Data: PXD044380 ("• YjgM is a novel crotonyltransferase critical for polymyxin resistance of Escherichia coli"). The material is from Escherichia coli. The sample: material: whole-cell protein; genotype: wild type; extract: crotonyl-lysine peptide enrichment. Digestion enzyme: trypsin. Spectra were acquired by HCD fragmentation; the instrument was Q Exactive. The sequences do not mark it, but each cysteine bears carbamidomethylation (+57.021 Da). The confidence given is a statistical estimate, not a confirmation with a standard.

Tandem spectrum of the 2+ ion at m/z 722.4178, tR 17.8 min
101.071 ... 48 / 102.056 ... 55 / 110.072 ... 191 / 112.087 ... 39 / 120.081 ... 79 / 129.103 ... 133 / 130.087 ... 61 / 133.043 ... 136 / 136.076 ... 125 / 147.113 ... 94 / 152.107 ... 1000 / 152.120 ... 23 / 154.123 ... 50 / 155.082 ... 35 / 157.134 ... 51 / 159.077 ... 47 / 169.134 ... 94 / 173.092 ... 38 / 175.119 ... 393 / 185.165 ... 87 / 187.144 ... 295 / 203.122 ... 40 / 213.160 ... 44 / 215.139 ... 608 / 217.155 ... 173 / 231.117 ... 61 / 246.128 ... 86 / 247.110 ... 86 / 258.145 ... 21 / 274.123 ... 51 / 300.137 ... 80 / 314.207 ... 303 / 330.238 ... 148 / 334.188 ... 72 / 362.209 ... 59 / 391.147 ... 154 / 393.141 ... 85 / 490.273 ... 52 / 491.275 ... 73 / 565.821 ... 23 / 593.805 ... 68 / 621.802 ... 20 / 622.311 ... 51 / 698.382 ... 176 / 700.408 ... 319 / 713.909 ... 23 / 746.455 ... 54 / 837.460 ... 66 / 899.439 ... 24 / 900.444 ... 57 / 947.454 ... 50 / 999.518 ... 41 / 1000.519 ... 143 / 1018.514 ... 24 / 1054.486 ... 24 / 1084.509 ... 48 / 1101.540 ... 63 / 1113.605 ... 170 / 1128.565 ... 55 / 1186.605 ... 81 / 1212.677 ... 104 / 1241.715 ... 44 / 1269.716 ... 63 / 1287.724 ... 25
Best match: TLVLYRPTK(cr)ER - 0.90
Mods: crotonylation on K9 | Precursor error: -2.4 ppm | Cleavages seen: 4 of 10 | Taxon: Escherichia coli
Interpreted peaks:
| m/z | ion |
|---|---|
| 102.056 | immonium E |
| 112.087 | immonium R-NH3 |
| 136.076 | immonium Y |
| 175.119 | y1 |
| 187.144 | a2 |
| 215.139 | b2 |
| 314.207 | b3 |
| 565.821 | y8++ |
| 698.382 | y5 |
| 713.909 | parent-NH3++ |
| 746.455 | b6 |
| 837.460 | y6-NH3 |
| 1000.519 | y7-NH3 |
| 1113.605 | y8-NH3 |
| 1212.677 | y9-NH3 |
| 1269.716 | b10 |